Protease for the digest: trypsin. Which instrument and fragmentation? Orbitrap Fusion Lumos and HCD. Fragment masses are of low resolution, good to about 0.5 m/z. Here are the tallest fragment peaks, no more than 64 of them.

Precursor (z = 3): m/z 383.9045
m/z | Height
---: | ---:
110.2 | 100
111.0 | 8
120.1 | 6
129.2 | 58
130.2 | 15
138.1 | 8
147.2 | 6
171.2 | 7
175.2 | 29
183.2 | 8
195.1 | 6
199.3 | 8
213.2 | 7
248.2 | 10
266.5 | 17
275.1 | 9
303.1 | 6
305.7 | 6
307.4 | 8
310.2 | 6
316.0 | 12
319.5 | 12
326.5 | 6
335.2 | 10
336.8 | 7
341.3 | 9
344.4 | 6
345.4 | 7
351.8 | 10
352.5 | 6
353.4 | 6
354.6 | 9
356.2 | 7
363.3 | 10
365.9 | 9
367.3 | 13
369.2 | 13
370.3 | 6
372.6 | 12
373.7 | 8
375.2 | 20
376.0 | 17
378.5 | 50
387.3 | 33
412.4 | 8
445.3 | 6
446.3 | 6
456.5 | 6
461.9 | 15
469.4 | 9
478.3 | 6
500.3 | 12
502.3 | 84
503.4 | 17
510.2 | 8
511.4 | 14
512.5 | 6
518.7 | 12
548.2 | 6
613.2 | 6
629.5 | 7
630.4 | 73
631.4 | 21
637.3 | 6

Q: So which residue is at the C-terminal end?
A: Arginine, i.e. R.

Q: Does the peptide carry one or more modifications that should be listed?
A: No modification to report.

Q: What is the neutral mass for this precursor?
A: Subtract 1.00728 from the m/z and multiply the result by 3: 1148.692 Da.

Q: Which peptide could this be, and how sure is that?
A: KQRPKSIHR
P(correct): 99%

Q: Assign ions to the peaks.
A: 175.2 = y1, 369.2 = y6++, 511.4 = y8++, 129.2 = b2++, 510.2 = b4, 363.3 = b6++, 110.2 = immonium H

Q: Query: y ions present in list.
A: y1, y6 and y8.

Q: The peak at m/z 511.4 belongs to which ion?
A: The signal at m/z 511.4 is annotated y8++: the last 8 residues (QRPKSIHR), charge 2+.